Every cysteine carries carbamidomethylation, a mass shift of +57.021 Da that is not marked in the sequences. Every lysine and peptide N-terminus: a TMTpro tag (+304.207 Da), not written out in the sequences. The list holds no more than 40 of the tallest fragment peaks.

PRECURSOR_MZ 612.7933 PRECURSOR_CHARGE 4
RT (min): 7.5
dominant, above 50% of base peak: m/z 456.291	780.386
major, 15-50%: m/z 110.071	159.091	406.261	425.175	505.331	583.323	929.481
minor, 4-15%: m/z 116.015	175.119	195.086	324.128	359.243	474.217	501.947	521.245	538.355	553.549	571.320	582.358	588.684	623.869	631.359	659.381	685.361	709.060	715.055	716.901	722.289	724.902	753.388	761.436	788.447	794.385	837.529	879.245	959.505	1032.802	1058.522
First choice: TVCDWETGHEPFNDPALR, 0.99
Molecular formula: C101[13C]7H159N27[15N]2O34S
Monoisotopic mass: 2447.1500 Da
Precursor error: -2.4 ppm
Bonds covered: 10 of 17
Protein's organism: Homo sapiens
Stretches of unproven order: C3-D4, W5-H9, P11-F12, A16-L17
Peak annotations: 110.071 [Imm-H], 159.091 [Imm-W], 175.119 [y1], 195.086 [internal GH], 324.128 [internal GHE], 359.243 [y3], 406.261 [b1], 425.175 [internal ETGH], 456.291 [y4], 505.331 [b2], 571.320 [y5], 685.361 [y6], 780.386 [b4], 929.481 [y8], 1058.522 [y9]

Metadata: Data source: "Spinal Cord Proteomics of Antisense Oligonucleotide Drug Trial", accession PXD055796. Species: Homo sapiens. Sample details: run type: fraction series; material: spinal cord tissue; extract: high-pH reversed-phase peptide fraction; fraction: 49. Cleavage enzyme: trypsin. The instrument was Orbitrap Astral, and the fragmentation method was HCD.